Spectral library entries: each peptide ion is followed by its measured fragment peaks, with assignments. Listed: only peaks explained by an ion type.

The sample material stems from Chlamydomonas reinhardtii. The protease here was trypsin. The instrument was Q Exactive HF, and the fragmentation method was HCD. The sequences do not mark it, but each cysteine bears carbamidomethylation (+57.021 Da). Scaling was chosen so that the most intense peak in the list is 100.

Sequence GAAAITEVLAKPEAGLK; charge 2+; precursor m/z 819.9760
129.066/9 "b2"
129.102/14 "y1-H2O"
130.086/8 "y1-NH3"
147.113/23 "y1"
157.134/9 "AI-CO internal"
185.129/9 "AI internal"
187.144/11 "IT-CO internal"
197.129/8 "IT-H2O internal"
200.103/60 "b3"
215.140/10 "IT internal"
243.145/28 "a4"
271.140/100 "b4"
317.217/8 "y3"
330.164/11 "TEV internal"
356.230/18 "a5"
384.225/15 "b5"
388.255/17 "y4"
443.250/8 "ITEV internal"
614.352/74 "y6"
628.374/10 "y12++"
742.443/24 "y7"
813.485/30 "y8"
926.564/35 "y9"
1025.633/23 "y10"
1154.682/19 "y11"
1255.725/52 "y12"
1368.809/10 "y13"
Assignment confidence: 0.99

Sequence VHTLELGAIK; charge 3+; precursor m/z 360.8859
102.055/33 "immonium E"
110.072/28 "immonium H"
129.102/45 "y1-H2O"
130.086/39 "y1-NH3"
147.113/78 "y1"
171.113/14 "LG internal"
187.144/8 "TL-CO internal"
197.129/13 "TL-H2O internal"
209.139/8 "a2"
215.138/10 "TL internal"
237.134/74 "b2"
239.114/12 "HT internal"
242.151/20 "LGA internal"
242.188/6 "y2-H2O"
260.197/31 "y2"
320.172/27 "b3-H2O"
331.233/7 "y3"
338.182/42 "b3"
344.179/5 "TLE internal"
388.255/100 "y4"
433.255/23 "b4-H2O"
451.266/12 "b4"
481.238/9 "HTLE internal"
501.339/19 "y5"
562.295/10 "b5-H2O"
580.307/25 "b5"
612.368/7 "y6-H2O"
Assignment confidence: 0.99

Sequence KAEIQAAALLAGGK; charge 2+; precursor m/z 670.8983
101.071/8 "immonium Q"
101.108/10 "a1"
129.102/100 "y1-H2O"
130.086/8 "y1-NH3"
147.113/25 "y1"
183.113/12 "b2-NH3"
186.124/12 "y2-H2O"
200.139/19 "b2"
204.134/17 "y2"
261.156/33 "y3"
311.171/14 "b3-H2O"
329.181/15 "b3"
332.192/35 "y4"
414.270/10 "a4"
442.267/8 "b4"
445.278/16 "y5"
558.360/9 "y6"
700.435/11 "y8"
771.470/25 "y9"
783.435/10 "b8"
882.500/9 "y10-NH3"
896.512/13 "b9"
899.526/19 "y10"
1012.604/14 "y11"
1141.645/13 "y12"
1212.691/11 "y13"
Assignment confidence: 0.99

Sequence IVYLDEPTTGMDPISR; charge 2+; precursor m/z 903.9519
136.076/54 "immonium Y"
175.119/11 "y1"
185.165/46 "a2"
199.108/4 "PT internal"
201.123/3 "IS internal"
213.160/64 "b2"
229.119/6 "LD internal"
235.145/4 "VY-CO internal"
245.077/12 "DE internal"
245.125/2 "y2-NH3"
249.160/26 "YL-CO internal"
262.151/6 "y2"
263.139/9 "VY internal"
277.155/18 "YL internal"
358.160/11 "LDE internal"
376.223/33 "b3"
392.181/30 "YLD internal"
455.265/3 "y4-NH3"
461.312/3 "a4"
472.288/100 "y4"
489.307/2 "b4"
491.253/4 "VYLD internal"
521.224/8 "YLDE internal"
537.766/7 "y10++"
587.315/8 "y5"
602.286/2 "y11++"
603.244/6 "PTTGMD internal"
604.334/4 "b5"
718.354/4 "y6"
775.376/15 "y7"
876.422/10 "y8"
977.473/6 "y9"
1056.511/5 "y10-H2O"
1074.525/88 "y10"
1185.552/5 "y11-H2O"
1203.570/20 "y11"
1318.596/29 "y12"
1431.684/10 "y13"
1594.745/8 "y14"
Assignment confidence: 0.99

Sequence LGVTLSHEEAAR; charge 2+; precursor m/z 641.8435
110.072/13 "immonium H"
129.102/12 "GV-CO internal"
143.118/11 "a2"
157.097/6 "GV internal"
158.092/6 "y1-NH3"
171.113/26 "b2"
173.129/6 "VT-CO internal"
175.119/34 "y1"
187.144/17 "TL-CO internal"
201.124/20 "VT internal"
215.139/9 "TL internal"
225.099/6 "SH internal"
240.134/12 "GVT-H2O internal"
258.145/19 "GVT internal"
270.181/23 "b3"
317.194/17 "y3"
343.235/5 "a4"
353.218/26 "b4-H2O"
356.672/19 "y6++"
371.229/18 "b4"
391.185/5 "y7-H2O++"
400.188/28 "y7++"
446.235/17 "y4"
456.730/16 "y8++"
498.250/7 "y9-H2O++"
507.254/45 "y9++"
556.788/10 "y10++"
575.277/34 "y5"
585.298/22 "y11++"
632.836/8 "parent-H2O++"
712.337/55 "y6"
781.354/7 "y7-H2O"
799.370/100 "y7"
912.452/52 "y8"
995.487/6 "y9-H2O"
1013.501/48 "y9"
1169.584/8 "y11"
Assignment confidence: 0.99

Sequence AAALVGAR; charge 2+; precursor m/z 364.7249
101.071/3 "GA-CO internal"
112.087/4 "immonium R-NH3"
115.087/81 "a2"
129.066/3 "GA internal"
129.102/7 "VG-CO internal"
143.081/92 "b2"
157.097/4 "VG internal"
157.134/46 "AL-CO internal"
158.092/11 "y1-NH3"
175.119/36 "y1"
185.128/18 "AL internal"
185.164/11 "LV-CO internal"
213.159/4 "LV internal"
214.118/50 "b3"
228.133/4 "VGA internal"
229.129/5 "y2-NH3"
246.156/3 "y2"
256.166/6 "AAL internal"
258.169/2 "y5++"
284.198/3 "ALV internal"
286.151/18 "y3-NH3"
299.207/7 "a4"
303.177/51 "y3"
327.203/5 "b4"
341.219/3 "ALVG internal"
385.218/9 "y4-NH3"
402.246/100 "y4"
498.300/3 "y5-NH3"
515.330/46 "y5"
569.339/3 "y6-NH3"
586.366/69 "y6"
657.407/8 "y7"
Assignment confidence: 0.99